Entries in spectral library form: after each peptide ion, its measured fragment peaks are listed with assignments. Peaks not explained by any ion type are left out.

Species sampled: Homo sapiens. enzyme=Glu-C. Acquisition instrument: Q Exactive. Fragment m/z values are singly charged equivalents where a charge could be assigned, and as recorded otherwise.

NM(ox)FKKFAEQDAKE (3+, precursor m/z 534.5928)
[148.060,100] <y1> / [120.081,75] <immonium F> / [262.085,36] <b2>
[130.050,35] <y1-H2O> / [347.191,34] <y3> / [276.155,31] <y2>
[790.358,23] <y7> / [198.087,21] <b2-CH4SO> / [1340.679,21] <y11>
[1601.759,16] <precursor> / [590.277,16] <y5> / [1065.523,16] <y9>
[719.321,13] <y6> / [1255.575,12] <b10> / [597.312,12] <y10^2>
[462.219,11] <y4> / [573.254,10] <y5-NH3> / [937.424,10] <y8>
[245.058,9] <b2-NH3> / [1191.578,8] <b10-CH4SO> / [701.311,8] <y6-H2O>
Confidence: 0.99

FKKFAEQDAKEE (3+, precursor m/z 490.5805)
[120.081,100] <immonium F> / [148.060,21] <y1> / [259.092,18] <y2-H2O>
[102.055,17] <immonium E> / [476.235,14] <y4> / [591.262,14] <y5>
[405.198,13] <y3> / [130.050,12] <y1-H2O> / [1194.559,11] <y10>
[1469.728,11] <precursor> / [702.294,9] <y6-NH3> / [200.139,9] <internal AK>
[701.310,9] <y6-H2O> / [594.375,8] <a5> / [276.170,7] <b2>
[1305.639,7] <b11-NH3> / [444.210,6] <internal DAKE> / [719.327,5] <y6>
[376.210,4] <b6^2> / [733.403,4] <b6-H2O> / [622.371,4] <b5>
[329.181,4] <internal AKE> / [551.336,3] <b4> / [240.134,3] <internal KE-H2O>
[257.197,3] <internal KK> / [588.308,3] <b10-H2O^2> / [244.092,3] <internal QD>
[258.144,3] <internal KE> / [315.167,3] <internal DAK> / [475.302,3] <internal KKFA>
[201.087,2] <internal AE>
Confidence: 0.99